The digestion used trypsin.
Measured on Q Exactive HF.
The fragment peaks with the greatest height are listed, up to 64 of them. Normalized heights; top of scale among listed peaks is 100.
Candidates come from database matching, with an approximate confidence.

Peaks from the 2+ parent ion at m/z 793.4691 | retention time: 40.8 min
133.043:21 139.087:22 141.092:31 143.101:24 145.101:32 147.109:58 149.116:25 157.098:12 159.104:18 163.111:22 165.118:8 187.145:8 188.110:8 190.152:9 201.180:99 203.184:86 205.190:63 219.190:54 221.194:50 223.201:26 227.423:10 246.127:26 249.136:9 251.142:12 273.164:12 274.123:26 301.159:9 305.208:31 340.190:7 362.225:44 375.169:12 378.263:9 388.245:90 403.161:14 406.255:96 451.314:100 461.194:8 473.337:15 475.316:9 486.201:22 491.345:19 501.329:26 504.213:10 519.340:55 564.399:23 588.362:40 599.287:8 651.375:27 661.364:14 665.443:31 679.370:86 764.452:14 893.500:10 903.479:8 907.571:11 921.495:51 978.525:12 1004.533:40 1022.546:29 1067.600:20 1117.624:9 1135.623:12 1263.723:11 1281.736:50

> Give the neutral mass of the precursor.
Take the m/z, subtract 1.00728, multiply what remains by 2, and you get 1584.924 Da.

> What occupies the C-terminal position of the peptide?
K, lysine.

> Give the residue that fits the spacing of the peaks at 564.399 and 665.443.
Observed difference: 101.044. Matching residue: threonine (T). Residue mass: 101.048.

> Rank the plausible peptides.
  (itraq8)-TIC(cam)IETIK(itraq8) (98%)

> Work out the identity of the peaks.
133.043 = immonium C(cam), 305.208 = tag ion, 378.263 = a1, 403.161 = internal C(cam)IE, 406.255 = b1, 451.314 = y1, 491.345 = a2, 501.329 = b2-H2O, 519.340 = b2, 564.399 = y2, 651.375 = a3, 661.364 = b3-H2O, 665.443 = y3, 679.370 = b3, 893.500 = a5, 903.479 = b5-H2O, 907.571 = y5, 921.495 = b5, 1004.533 = b6-H2O, 1022.546 = b6, 1067.600 = y6, 1117.624 = b7-H2O, 1135.623 = b7

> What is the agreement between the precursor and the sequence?
Calculation gives m/z 793.4758, hence an error of -8.4 ppm.

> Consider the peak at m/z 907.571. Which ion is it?
Ion: y5. m/z: 907.571. Corresponds to the last 5 residues (IETIK), charge 1+.

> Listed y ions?
y1, y2, y3, y5 and y6.

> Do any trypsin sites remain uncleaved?
No site was missed.